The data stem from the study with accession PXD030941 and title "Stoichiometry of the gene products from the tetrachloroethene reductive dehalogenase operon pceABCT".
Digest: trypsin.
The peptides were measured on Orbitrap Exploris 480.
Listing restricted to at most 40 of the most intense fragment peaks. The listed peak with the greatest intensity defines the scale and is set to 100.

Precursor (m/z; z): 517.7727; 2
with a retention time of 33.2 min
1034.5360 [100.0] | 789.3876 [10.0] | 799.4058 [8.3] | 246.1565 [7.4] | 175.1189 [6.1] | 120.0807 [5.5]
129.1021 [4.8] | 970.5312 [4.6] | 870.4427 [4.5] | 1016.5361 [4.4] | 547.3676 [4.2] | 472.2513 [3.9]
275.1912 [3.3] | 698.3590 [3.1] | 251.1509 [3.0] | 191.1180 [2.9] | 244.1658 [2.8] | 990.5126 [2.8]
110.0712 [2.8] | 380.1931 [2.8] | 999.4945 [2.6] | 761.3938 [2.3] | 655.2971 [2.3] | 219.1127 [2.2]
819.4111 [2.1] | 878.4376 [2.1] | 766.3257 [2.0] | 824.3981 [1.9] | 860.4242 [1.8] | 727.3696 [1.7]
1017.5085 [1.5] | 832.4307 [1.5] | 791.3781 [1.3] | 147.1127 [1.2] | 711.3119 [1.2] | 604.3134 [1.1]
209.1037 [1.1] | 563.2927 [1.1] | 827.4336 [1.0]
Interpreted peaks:
175.1189  y1
246.1565  y2
472.2513  y4
219.1127  b2
563.2927  b5
789.3876  b7
860.4242  b8
698.3590  y6-17
799.4058  y7-17
870.4427  y8-17
191.1180  a2
761.3938  a7
832.4307  a8
1034.5360  precursor
120.0807  immonium F
Hits:
1) FATSRPEAR 0.98
Molecular formula: C44H71N15O14; Monoisotopic mass: 1033.5305 Da; Backbone bonds with an ion: 4 of 8; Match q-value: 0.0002; Neutral mass: 1033.531 Da; Termini: one end was not made by the enzyme